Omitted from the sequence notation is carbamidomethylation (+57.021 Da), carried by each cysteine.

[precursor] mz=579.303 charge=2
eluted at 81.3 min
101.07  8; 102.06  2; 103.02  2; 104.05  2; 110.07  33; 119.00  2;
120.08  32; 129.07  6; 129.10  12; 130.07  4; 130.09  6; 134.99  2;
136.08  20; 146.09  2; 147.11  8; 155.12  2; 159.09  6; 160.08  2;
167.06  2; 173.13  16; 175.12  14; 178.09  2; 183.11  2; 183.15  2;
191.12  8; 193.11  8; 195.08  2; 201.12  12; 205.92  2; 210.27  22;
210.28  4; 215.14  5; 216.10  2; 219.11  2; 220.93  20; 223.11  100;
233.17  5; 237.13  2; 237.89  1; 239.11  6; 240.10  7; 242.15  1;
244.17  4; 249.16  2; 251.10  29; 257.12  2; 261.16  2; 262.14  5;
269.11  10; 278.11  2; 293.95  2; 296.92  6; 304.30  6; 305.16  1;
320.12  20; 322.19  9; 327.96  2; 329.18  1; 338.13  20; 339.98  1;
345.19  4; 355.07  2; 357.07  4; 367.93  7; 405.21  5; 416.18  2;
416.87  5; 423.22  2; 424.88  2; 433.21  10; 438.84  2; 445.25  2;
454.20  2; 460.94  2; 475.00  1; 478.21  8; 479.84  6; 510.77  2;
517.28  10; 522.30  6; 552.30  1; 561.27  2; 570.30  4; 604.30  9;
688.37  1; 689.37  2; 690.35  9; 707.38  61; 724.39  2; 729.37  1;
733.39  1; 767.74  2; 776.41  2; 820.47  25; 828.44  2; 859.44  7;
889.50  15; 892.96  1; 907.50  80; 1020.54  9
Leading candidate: SYSLQGSIFR
Certainty: confident, 99%
Mods: none; Chemical formula: C52H80N14O16; Intensity explained: 60%; From protein: Zinc finger protein 14 homolog (ZFP14, Q9HCL3); Residues: 111-120; Neutral mass: 1156.591 Da; Order not fixed by the main ion series: S1-Y2, Q5-G6, S7-I8
Peak identities:
m/z 175.12: y1+
m/z 322.19: y2+
m/z 522.30: y4+
m/z 707.38: y6+
m/z 820.47: y7+
m/z 907.50: y8+
m/z 251.10: b2+
m/z 338.13: b3+
m/z 305.16: y2-NH3+
m/z 689.37: y6-H2O+
m/z 690.35: y6-NH3+
m/z 345.19: y6-H2O++
m/z 445.25: y8-H2O++
m/z 320.12: b3-H2O+
m/z 433.21: b4-H2O+
m/z 561.27: b5-H2O+
m/z 223.11: a2+
m/z 570.30: precursor-H2O++
m/z 173.13: internal SL-CO
m/z 183.11: internal SL-H2O
m/z 201.12: internal SL
m/z 233.17: internal IF-CO
m/z 242.15: internal LQ
m/z 261.16: internal IF
m/z 329.18: internal SLQ
m/z 405.21: internal GSIF
m/z 101.07: Q immonium
m/z 120.08: F immonium
m/z 136.08: Y immonium

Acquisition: Species sampled: Homo sapiens. Conditions of this sample: strain: U2OS; material: cells; method: Q Exactive HF. The protein sample was treated with trypsin for digestion. Fragment ions were generated by HCD.